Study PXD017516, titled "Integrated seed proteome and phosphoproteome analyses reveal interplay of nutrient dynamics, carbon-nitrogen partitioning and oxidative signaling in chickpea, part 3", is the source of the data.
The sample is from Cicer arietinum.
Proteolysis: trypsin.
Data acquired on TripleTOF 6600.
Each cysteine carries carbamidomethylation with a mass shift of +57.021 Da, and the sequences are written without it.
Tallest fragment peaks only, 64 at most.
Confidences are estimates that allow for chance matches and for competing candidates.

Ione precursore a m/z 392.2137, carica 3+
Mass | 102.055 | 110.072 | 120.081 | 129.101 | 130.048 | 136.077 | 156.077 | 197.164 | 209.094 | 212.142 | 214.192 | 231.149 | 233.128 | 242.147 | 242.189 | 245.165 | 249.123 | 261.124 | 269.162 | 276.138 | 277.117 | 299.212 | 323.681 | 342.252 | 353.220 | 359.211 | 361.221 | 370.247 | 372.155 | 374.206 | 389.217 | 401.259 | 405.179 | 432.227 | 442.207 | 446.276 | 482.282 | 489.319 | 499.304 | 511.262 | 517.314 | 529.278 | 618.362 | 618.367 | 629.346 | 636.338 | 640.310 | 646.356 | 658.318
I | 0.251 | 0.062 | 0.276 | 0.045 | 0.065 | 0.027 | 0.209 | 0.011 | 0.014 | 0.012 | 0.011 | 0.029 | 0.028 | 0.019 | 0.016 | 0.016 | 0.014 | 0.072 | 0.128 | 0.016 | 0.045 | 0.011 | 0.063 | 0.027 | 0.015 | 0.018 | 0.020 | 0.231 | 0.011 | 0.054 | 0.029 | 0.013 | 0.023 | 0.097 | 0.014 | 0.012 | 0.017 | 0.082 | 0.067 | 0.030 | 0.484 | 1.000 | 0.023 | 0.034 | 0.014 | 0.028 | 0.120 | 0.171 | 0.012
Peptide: KLGAFEPYLH
Conf.: very strong, 99%
Next best: none close
Mods: none
Chemical formula: C57H83N13O14
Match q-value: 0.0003
Stretches of unproven order: K1-L2
Identified fragments: 156.077 (y1), 269.162 (y2), 432.227 (y3), 529.278 (y4), 658.318 (y5), 242.189 (b2), 299.212 (b3), 370.247 (b4), 517.314 (b5), 646.356 (b6), 323.681 (b6 2+), 640.310 (y5-H2O), 353.220 (b4-NH3), 499.304 (b5-H2O), 214.192 (a2), 342.252 (a4), 489.319 (a5), 618.362 (a6), 233.128 (int(PY-CO)), 249.123 (int(FE-CO)), 261.124 (int(PY)), 277.117 (int(FE)), 374.206 (int(PYL)), 389.217 (int(LGAF)), 405.179 (int(GAFE)), 102.055 (imm E), 110.072 (imm H), 120.081 (imm F), 136.077 (imm Y)